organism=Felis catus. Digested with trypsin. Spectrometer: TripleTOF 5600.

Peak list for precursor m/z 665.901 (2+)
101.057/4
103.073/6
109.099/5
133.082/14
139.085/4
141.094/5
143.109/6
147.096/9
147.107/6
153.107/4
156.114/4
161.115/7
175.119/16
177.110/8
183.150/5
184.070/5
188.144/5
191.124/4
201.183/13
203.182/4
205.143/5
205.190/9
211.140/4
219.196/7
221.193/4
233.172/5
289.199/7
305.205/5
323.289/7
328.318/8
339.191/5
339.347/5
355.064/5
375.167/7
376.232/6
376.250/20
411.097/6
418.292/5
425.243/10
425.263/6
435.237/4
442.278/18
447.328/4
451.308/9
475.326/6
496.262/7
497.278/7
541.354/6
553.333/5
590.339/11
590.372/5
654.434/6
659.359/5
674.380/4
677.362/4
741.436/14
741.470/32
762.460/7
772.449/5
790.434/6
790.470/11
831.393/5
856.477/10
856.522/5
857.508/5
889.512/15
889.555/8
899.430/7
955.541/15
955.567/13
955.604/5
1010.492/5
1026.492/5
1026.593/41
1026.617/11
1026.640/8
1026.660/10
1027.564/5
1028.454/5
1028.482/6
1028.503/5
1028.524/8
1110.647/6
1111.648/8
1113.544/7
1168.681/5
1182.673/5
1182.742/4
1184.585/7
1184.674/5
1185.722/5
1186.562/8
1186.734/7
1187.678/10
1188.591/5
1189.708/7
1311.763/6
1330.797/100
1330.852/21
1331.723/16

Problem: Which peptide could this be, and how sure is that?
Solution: (itraq8)-AVDSLVPIGR
Confidence: 99%

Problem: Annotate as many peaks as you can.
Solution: 741.47: y7; 376.25: b1; 442.28: y4; 175.12: y1; 889.51: b6; 955.57: y9; 790.47: b5; 590.34: b3; 425.24: y4-NH3; 856.48: y8; 475.33: b2; 541.35: y5; 654.43: y6; 772.45: b5-H2O; 659.36: b4-H2O; 447.33: a2

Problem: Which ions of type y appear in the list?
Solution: y1, y4, y5, y6, y7, y8 and y9.

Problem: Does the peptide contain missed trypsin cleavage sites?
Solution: No missed cleavages.

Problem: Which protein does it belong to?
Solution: ATP synthase subunit alpha (ATP5F1A, A0ABI7YD11), residues 195 to 204.